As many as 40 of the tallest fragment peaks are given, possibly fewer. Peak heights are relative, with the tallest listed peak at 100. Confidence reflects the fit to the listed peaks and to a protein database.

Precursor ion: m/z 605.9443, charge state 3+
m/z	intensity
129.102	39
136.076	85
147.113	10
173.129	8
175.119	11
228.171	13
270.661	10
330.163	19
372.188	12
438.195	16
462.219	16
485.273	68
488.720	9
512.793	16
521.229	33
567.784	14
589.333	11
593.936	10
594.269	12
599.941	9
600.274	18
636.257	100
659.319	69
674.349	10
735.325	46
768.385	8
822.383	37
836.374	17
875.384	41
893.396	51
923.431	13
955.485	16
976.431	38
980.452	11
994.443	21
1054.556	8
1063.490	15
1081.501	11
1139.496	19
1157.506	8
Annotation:
- y1 +R, 175.119
- y3 +C[Carbamidomethyl]W, 521.229
- y4 +D, 636.257
- y5 +V, 735.325
- y6 +T, 836.374
- y7 +G, 893.396
- y8 +T, 994.443
- y9 +Y, 1157.506
- b6, 659.319
- b6²⁺, 330.163
- b7 +Y, 822.383
- b8 +T, 923.431
- b8²⁺, 462.219
- b9 +G, 980.452
- b10 +T, 1081.501
- y7-H2O, 875.384
- y7-H2O²⁺, 438.195
- y8-H2O, 976.431
- y8-H2O²⁺, 488.720
- y9-H2O, 1139.496
- b10-H2O, 1063.490
- prec-H2O³⁺, 599.941
- prec-NH3³⁺, 600.274
- imm. Y, 136.076
Possible peptides: {"[Carbamyl]-KGADIMYTGTVDC[Carbamidomethyl]WR": "secure"}
Monoisotopic mass: 1814.8080 Da; Precursor mass error: +1.7 ppm; Explained intensity: 73%; Measured neutral mass: 1814.811 Da

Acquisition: Biological source: Homo sapiens. Conditions of this sample: clinical group: histologically normal; time: adult; material: heart; extract: SDS-PAGE gel protein fractionation; method: gel fractionation, LTQ Orbitrap Velos; fraction: 16. The digesting enzyme was trypsin. The technique used to fragment the peptides was HCD.